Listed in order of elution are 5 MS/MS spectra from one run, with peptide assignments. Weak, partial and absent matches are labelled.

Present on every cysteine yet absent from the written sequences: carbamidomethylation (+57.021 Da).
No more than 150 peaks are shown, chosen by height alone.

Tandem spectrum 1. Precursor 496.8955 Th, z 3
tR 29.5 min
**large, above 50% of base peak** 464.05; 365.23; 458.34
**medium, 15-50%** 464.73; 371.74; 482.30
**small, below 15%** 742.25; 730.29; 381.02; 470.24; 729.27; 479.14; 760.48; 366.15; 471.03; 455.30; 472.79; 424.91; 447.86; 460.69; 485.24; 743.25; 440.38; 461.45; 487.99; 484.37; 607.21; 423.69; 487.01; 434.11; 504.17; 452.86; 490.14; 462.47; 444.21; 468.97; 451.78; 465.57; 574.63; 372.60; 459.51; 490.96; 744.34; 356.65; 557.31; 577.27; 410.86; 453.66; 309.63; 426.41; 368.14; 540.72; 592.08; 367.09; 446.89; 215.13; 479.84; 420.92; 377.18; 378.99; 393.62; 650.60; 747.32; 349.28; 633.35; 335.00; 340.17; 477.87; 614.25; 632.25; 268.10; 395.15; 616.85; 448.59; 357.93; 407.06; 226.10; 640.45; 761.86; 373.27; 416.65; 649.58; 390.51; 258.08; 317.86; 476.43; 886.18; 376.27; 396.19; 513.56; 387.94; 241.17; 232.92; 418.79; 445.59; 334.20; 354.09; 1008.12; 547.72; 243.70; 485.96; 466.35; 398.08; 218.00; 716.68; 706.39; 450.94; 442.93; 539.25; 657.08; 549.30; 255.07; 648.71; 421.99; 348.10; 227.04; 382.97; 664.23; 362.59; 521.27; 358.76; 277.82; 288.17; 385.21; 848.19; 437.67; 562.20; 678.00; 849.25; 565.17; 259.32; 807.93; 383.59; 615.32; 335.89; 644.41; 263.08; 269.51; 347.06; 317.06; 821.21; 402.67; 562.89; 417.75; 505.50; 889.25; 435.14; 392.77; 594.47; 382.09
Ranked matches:
1. TRHS[+79.9663]PTPQQSNR - probable, 85%
2. TRHSPT[+79.9663]PQQSNR - outside chance, 15%
Positional isomers that this scan does not fully resolve.
PTMs: phosphorylation on S4; Monoisotopic mass: 1487.6631 Da; Species: Mus musculus
Ions assigned, assuming the first: y(6)^2 (365.23), b(6)-H2O^2 or b(9)^3 (371.74), b(3)-H2O (377.18), b(6)^2 (381.02), b(3) (395.15), b(8)-H3PO4^2 (444.21), y(8)-H2O^2 (455.30), y(4) (504.17), y(5) (632.25), y(6) (729.27), b(6)-H2O (742.25), b(6)-H2O isotope (743.25), b(6) (760.48)

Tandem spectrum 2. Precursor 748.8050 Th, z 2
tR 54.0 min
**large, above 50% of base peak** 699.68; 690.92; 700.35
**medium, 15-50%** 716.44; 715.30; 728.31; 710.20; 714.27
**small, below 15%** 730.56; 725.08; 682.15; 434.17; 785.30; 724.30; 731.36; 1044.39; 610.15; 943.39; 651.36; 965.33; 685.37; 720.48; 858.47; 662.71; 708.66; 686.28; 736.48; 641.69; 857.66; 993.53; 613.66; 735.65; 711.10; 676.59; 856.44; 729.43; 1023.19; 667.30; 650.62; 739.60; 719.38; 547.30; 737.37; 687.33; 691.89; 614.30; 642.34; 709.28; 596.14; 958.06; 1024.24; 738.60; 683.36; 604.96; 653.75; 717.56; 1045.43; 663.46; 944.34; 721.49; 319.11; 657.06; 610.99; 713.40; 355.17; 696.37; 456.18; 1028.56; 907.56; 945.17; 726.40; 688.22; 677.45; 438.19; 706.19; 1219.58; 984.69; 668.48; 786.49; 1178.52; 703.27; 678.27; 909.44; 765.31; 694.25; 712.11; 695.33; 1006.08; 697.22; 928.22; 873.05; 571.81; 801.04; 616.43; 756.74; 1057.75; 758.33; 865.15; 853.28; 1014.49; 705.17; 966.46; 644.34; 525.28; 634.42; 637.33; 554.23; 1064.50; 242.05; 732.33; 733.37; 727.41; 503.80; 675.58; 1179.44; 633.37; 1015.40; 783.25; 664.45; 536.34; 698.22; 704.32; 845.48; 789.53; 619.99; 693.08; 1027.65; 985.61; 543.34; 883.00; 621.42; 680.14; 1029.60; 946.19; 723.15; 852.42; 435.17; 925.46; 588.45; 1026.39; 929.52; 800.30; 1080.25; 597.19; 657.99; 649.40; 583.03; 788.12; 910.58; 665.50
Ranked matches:
1. TAS[+79.9663]LTSAAS[+79.9663]IDGSR - probable, 85%
2. T[+79.9663]ASLTSAAS[+79.9663]IDGSR - outside chance, 5%
Positional isomers that this scan does not fully resolve.
PTMs: phosphorylation on S3 and phosphorylation on S9; Monoisotopic mass: 1495.5957 Da; Species: Mus musculus
Ions assigned, assuming the first: b(3)-H3PO4 (242.05), y(3) (319.11), b(4)-H3PO4 (355.17), y(4) (434.17), b(5)-H3PO4 (456.18), b(6)-H3PO4 (543.34), y(5) (547.30), b(7)-H3PO4 (614.30), y(6)-H3PO4 (616.43), b(8)-H3PO4 (685.37), b(7)-H2O (694.25), p-H3PO4^2 (699.68), y(6) (714.27), y(8)-H3PO4 (758.33), b(8)-H2O (765.31), y(7) (785.30), y(7) isotope (786.49), y(8) (856.44), y(9) (943.39), y(9) isotope (944.34), b(10)-H3PO4 (965.33), b(10)-H3PO4 isotope (966.46), y(10) (1044.39), b(11) (1178.52), b(11) isotope (1179.44)

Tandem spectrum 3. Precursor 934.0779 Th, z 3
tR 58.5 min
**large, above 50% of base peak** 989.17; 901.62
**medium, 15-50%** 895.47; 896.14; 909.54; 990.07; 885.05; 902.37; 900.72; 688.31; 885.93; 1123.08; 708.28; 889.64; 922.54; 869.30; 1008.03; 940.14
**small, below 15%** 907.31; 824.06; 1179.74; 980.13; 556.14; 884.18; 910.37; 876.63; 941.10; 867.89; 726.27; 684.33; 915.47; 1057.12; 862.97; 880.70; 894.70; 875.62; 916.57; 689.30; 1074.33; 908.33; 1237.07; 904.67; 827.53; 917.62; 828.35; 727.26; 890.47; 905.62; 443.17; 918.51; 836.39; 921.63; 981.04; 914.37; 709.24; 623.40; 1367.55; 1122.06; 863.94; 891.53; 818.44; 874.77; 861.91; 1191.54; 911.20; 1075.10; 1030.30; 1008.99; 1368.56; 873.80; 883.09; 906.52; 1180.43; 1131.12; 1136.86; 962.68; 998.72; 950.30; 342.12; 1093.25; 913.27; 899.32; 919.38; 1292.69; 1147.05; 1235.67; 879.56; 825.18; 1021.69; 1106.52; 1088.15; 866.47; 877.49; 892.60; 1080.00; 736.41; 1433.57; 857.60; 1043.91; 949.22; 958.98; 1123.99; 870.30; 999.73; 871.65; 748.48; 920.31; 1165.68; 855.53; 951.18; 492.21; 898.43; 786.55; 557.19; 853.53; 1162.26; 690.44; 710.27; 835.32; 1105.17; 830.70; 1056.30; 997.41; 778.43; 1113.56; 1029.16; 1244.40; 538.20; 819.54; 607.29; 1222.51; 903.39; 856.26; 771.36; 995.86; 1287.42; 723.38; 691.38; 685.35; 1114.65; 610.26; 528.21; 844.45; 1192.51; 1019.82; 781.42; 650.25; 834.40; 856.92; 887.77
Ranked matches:
1. TPEDIST[+79.9663]PPEGTKPCLQT[+79.9663]PVTSER - uncertain, 60%
2. TPEDIS[+79.9663]TPPEGTKPCLQT[+79.9663]PVTSER - outside chance, 35%
3. TPEDISTPPEGT[+79.9663]KPCLQT[+79.9663]PVTSER - outside chance, 5%
Positional isomers that this scan does not fully resolve.
Species: Mus musculus
Ions assigned, assuming the first: b(4) (443.17), y(4) (492.21), b(5) (556.14), b(5) isotope (557.19), y(11)^2 (684.33), y(6) (688.31), y(6) isotope (689.30), b(13)-H2O^2 (708.28), b(7)-H3PO4 (726.27), b(7)-H3PO4 isotope (727.26), y(7)-H3PO4 (771.36), b(7) (824.06), b(7) isotope (825.18), y(14)^2 (827.53), b(16)-H3PO4^2 (853.53), y(7) (869.30), y(7) isotope (870.30), y(8)-H3PO4 (899.32), p-H3PO4^3 (901.62), b(16)^2 (902.37), y(17)-H3PO4^2 or y(16)^2 (940.14), y(17)^2 (989.17), y(8) (997.41), b(18)-H3PO4^2 (1008.03), b(18)^2 (1057.12), y(19)^2 (1123.08), y(20)^2 (1179.74), y(21)^2 (1237.07), y(11) (1367.55), y(11) isotope (1368.56), b(13) (1433.57)

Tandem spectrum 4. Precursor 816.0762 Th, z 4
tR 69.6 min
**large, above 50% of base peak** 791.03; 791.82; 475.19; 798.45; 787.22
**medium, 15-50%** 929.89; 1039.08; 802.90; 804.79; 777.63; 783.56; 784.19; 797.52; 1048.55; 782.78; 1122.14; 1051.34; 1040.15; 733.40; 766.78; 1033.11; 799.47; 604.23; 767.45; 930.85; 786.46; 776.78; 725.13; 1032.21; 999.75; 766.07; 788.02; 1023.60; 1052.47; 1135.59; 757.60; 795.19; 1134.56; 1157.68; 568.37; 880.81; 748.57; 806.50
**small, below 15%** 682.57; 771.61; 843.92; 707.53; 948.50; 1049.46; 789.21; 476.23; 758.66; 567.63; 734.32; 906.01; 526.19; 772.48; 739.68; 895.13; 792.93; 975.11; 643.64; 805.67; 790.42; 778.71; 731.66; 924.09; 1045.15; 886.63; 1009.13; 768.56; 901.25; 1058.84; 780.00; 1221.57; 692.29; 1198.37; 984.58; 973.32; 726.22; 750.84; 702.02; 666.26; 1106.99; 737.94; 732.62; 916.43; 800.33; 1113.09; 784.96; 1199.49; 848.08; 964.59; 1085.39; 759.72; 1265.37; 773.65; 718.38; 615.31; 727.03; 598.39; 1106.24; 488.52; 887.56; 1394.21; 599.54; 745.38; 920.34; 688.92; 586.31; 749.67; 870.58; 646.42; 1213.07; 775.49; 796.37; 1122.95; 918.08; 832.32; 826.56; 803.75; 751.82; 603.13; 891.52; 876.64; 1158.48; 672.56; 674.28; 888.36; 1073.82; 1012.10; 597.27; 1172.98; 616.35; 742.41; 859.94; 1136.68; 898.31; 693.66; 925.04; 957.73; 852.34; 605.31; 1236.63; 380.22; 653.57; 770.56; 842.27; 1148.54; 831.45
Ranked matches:
1. EGTQQASEGYFS[+79.9663]QSQEEEFAQSEEPCAK - uncertain, 40%
2. EGTQQASEGYFSQS[+79.9663]QEEEFAQSEEPCAK - outside chance, 25%
3. EGTQQASEGY[+79.9663]FSQSQEEEFAQSEEPCAK - outside chance, 10%
4. EGTQQAS[+79.9663]EGYFSQSQEEEFAQSEEPCAK - outside chance, 10%
Positional isomers that this scan does not fully resolve.
Species: Mus musculus
Ions assigned, assuming the first: y(4) (475.19), y(4) isotope (476.23), b(6)-H2O (597.27), y(5) (604.23), y(5) isotope (605.31), b(6) (615.31), y(6) (733.40), y(6) isotope (734.32), y(13)^2 (777.63), b(14)^2 (791.03), b(8) (831.45), y(14)-H2O^2 (832.32), y(8) (948.50), b(18)^2 (1048.55), b(10) (1051.34), b(10) isotope (1052.47), y(18)^2 (1106.24), b(19)^2 (1122.14), b(20)^2 (1157.68), b(11) (1198.37), b(11) isotope (1199.49), b(21)^2 (1221.57)

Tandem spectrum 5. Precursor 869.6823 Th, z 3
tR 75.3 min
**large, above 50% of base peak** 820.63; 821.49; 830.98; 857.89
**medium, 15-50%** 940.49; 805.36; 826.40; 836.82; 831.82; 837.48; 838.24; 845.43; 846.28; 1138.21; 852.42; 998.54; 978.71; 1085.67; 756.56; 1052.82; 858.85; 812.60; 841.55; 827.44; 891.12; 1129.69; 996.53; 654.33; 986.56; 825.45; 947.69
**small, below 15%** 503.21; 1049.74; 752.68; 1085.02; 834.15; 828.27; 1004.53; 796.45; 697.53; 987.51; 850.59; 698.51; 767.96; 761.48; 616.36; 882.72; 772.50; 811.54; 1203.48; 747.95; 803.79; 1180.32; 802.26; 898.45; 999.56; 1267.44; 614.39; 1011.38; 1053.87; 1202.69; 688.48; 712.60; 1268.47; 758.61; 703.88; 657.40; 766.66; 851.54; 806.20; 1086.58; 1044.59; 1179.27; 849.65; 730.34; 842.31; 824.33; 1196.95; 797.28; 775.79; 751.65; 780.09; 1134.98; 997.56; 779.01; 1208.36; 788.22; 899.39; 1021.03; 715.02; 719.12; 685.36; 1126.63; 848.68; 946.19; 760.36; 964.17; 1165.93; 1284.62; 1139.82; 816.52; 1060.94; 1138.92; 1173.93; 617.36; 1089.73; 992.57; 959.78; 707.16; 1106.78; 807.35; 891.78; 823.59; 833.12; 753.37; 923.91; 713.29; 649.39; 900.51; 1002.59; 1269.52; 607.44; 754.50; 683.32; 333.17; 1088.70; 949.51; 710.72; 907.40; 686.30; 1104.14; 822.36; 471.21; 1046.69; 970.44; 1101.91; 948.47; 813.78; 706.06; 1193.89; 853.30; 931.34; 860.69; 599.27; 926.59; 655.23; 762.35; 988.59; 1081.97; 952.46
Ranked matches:
1. HGS[+79.9663]GADS[+79.9663]DYENTQSGDPLLGLEGK - uncertain, 50%
2. HGSGADS[+79.9663]DY[+79.9663]ENTQSGDPLLGLEGK - outside chance, 25%
3. HGS[+79.9663]GADSDY[+79.9663]ENTQSGDPLLGLEGK - outside chance, 20%
Positional isomers that this scan does not fully resolve.
Species: Mus musculus
Ions assigned, assuming the first: y(3) (333.17), y(5) (503.21), y(12)^2 (607.44), y(6) (616.36), y(14)^2 (715.02), b(14)^2 (805.36), y(8) (826.40), y(8) isotope (827.44), b(18)^2 (996.53), y(10) (998.54), y(10) isotope (999.56), b(19)^2 (1052.82), y(11) (1085.67), y(11) isotope (1086.58), b(21)^2 (1138.21), b(10) (1179.27), b(22)^2 (1202.69)

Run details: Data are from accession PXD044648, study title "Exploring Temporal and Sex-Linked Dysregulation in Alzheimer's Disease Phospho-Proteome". The sample was taken from Mus musculus. Digestion was done with trypsin. Instrument: LTQ Orbitrap Elite (fragmentation by CID). The fragment scans are low resolution (about ±0.5 m/z).